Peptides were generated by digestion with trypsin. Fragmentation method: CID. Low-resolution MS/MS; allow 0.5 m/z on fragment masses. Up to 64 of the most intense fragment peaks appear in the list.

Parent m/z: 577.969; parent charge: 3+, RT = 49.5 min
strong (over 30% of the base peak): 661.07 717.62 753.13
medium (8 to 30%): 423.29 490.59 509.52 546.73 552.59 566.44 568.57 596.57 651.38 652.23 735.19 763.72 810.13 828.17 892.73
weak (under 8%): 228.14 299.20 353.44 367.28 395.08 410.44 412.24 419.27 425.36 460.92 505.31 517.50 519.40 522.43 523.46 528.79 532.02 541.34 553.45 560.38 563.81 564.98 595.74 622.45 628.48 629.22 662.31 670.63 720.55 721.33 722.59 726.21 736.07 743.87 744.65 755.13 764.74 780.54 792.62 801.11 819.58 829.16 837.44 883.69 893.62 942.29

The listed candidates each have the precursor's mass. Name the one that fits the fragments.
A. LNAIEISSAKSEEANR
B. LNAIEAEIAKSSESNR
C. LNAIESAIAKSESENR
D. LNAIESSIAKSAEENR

C. Per candidate, the matched b and y ions number 13 for A, 12 for B, 18 for C and 15 for D.

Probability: 99%
Assignments:
  228.14 b2
  299.20 b3
  412.24 b4
  460.92 y8²⁺
  505.31 y4
  541.34 b5
  552.59 y10²⁺
  596.57 y11²⁺
  628.48 b6
  661.07 y12²⁺
  717.62 y13²⁺
  721.33 y6
  753.13 y14²⁺
  810.13 y15²⁺